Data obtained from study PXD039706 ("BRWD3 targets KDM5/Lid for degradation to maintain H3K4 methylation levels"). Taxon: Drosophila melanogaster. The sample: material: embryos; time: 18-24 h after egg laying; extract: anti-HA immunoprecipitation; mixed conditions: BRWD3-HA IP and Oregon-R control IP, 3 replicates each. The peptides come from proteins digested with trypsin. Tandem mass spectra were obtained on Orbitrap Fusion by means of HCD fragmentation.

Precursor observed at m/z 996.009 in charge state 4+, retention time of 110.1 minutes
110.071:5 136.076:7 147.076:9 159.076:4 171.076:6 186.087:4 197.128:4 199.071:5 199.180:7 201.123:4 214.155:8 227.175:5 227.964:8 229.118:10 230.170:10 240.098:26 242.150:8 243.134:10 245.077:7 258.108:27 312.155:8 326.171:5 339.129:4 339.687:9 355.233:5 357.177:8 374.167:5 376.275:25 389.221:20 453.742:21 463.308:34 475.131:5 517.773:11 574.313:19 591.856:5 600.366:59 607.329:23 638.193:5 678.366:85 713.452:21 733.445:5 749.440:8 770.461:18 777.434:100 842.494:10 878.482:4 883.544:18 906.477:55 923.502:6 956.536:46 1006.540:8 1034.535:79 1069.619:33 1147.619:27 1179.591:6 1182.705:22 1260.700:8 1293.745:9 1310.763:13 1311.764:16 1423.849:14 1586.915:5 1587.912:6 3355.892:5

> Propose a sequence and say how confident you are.
[TMT6plex]-TFEAVEQLLESASTNADDDEYLQLINEIHSK[TMT6plex]
Estimated probability: 99%

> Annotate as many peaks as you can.
H immonium = 110.07, Y immonium = 136.08, internal SA = 159.08, internal NA = 186.09, internal LL-28 = 199.18, internal VE-28 = 201.12, internal QL-28 = 214.16, internal LL = 227.18, internal VE = 229.12, cleaved tag = 230.17, internal EQ-18 = 240.10, internal QL = 242.15, internal LE = 243.13, internal DE = 245.08, internal EQ = 258.11, internal QLL = 355.23, internal VEQ = 357.18, internal ASTN = 374.17, y1 = 376.28, y2 = 463.31, internal DDDE = 475.13, y8^2 = 591.86, y3 = 600.37, b3 = 607.33, b4 = 678.37, y4 = 713.45, a5 = 749.44, b5 = 777.43, y5 = 842.49, a6 = 878.48, b6 = 906.48, y6 = 956.54, a7 = 1006.54, b7 = 1034.54, y7 = 1069.62, b8 = 1147.62, y8 = 1182.71, b9 = 1260.70, y9-17 = 1293.75, y9 = 1310.76, y9+i = 1311.76, y10 = 1423.85, y11 = 1586.92, y11+i = 1587.91